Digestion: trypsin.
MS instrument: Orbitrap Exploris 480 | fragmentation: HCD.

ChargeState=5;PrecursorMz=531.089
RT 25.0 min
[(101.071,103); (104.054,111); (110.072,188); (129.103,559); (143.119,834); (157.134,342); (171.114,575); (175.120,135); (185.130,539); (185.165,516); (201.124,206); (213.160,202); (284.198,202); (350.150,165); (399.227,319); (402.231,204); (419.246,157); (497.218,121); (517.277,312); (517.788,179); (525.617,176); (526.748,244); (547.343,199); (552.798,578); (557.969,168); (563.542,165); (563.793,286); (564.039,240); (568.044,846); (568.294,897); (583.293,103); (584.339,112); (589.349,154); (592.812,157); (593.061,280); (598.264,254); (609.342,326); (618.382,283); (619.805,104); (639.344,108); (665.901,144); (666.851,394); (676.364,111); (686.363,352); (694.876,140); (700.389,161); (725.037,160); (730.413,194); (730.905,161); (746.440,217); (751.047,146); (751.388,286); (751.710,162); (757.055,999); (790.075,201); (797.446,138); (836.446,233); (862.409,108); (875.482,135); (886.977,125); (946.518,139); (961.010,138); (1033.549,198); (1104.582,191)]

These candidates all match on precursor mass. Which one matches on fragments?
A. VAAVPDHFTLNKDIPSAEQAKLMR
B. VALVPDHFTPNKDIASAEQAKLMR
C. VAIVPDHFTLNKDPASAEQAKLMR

Answer: B
Matching the b and y ions to the spectrum gives 11 for A, 23 for B and 19 for C.

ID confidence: confident
Peak annotations: imm Q = 101.071, imm M = 104.054, imm H = 110.072, a2 = 143.119, internal AL-CO = 157.134, b2 = 171.114, y1 = 175.120, internal AL = 185.130, internal LV-CO = 185.165, internal LV = 213.160, b3 = 284.198, internal PDH = 350.150, y3 = 419.246, internal PDHF = 497.218, y9++ = 517.277, y14+++ = 525.617, y4 = 547.343, y10++ = 552.798, y15+++ = 557.969, internal PDHFT = 598.264, y11++ = 609.342, y5 = 618.382, y12++ = 666.851, y18+++ = 686.363, y13++ = 730.905, y6 = 746.440, y20+++ = 757.055, y21+++ = 790.075, y15++ = 836.446, y7 = 875.482, y16++ = 886.977, y8 = 946.518, y9 = 1033.549, y10 = 1104.582